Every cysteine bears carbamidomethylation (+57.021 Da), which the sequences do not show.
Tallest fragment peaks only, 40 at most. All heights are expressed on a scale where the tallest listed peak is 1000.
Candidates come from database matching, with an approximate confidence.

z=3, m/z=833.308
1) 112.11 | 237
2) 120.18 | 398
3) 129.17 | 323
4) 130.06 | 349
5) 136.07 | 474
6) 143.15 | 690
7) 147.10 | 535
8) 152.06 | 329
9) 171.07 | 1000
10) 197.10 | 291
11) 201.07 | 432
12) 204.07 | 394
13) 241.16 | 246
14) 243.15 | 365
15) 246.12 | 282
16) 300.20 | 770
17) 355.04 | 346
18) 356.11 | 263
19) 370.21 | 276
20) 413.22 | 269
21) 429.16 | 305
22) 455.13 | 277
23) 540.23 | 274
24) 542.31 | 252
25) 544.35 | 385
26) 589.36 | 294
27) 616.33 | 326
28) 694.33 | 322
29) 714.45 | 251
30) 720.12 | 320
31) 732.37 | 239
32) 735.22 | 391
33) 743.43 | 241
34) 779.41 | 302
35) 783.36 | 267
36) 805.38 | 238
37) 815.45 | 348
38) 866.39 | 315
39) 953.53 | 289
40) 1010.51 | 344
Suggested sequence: VAELEEEQS(+79.97)QGS(+79.97)SSYS(+79.97)DWVK [65%]; or VAELEEEQS(+79.97)QGSS(+79.97)SYS(+79.97)DWVK [15%]; or VAELEEEQSQGS(+79.97)S(+79.97)SYS(+79.97)DWVK [10%]
Marked peaks under the best match:
y1-H2O+	129.17
imm. Y	136.07
a2+	143.15
y1+	147.10
b2+	171.07
y2+	246.12
b3+	300.20
b4+	413.22
b5+	542.31
y10-H3PO4++	589.36
y5-H3PO4+	616.33
y5+	714.45
y6-H3PO4+	779.41
y7-H3PO4+	866.39
y8-H3PO4+	953.53

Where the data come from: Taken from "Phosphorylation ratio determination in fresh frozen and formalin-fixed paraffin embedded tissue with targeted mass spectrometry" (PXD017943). Sample: Homo sapiens. The sample: material: fresh frozen brain tissue; clinical group: normal brain. Spectrometer: Orbitrap Fusion Lumos. The fragment scans are low resolution (about ±0.5 m/z).